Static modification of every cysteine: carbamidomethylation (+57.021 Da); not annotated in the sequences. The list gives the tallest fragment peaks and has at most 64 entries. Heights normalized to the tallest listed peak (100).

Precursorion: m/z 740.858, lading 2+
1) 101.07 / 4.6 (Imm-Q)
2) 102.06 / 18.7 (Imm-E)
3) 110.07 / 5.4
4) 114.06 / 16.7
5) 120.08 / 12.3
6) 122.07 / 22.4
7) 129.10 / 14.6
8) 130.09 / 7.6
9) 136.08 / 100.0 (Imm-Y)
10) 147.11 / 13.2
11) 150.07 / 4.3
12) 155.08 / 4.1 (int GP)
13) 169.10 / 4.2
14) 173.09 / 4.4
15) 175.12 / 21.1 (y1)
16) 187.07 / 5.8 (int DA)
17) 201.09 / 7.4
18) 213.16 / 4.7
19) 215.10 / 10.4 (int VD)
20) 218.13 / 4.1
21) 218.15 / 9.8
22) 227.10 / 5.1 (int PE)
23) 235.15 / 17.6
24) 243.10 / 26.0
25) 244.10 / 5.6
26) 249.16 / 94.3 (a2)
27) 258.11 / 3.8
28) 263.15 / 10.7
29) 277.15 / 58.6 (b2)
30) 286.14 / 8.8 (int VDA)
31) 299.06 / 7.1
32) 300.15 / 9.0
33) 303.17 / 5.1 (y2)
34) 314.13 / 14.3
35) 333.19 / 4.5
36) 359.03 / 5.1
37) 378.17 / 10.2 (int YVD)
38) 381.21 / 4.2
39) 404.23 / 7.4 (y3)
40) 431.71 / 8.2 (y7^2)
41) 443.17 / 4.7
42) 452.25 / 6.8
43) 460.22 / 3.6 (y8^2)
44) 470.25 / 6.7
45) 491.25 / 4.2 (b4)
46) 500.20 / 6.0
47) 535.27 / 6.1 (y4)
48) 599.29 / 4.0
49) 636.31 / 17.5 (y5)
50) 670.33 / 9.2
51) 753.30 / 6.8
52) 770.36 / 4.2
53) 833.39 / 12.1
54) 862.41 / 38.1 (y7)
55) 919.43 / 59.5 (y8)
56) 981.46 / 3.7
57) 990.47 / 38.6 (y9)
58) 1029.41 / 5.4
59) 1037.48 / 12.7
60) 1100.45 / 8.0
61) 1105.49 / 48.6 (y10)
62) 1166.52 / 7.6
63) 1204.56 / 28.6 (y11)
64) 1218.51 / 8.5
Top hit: LYVDAGPETMTQR
Reliability: high, 99%
Also possible: none close
Molecular formula: C63H101N17O22S | Monoisotopic mass: 1479.7028 Da | Source protein: Adenylate kinase isoenzyme 1 (AK1, P00568) | Organism: Homo sapiens | Precursor neutral mass: 1479.701 Da

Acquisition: The sample was prepared from Homo sapiens. The sample: run type: fraction series; material: post-mortem brain tissue; clinical group: dementia; fraction: ERLIC fraction 06. MS2 fragmentation method: HCD.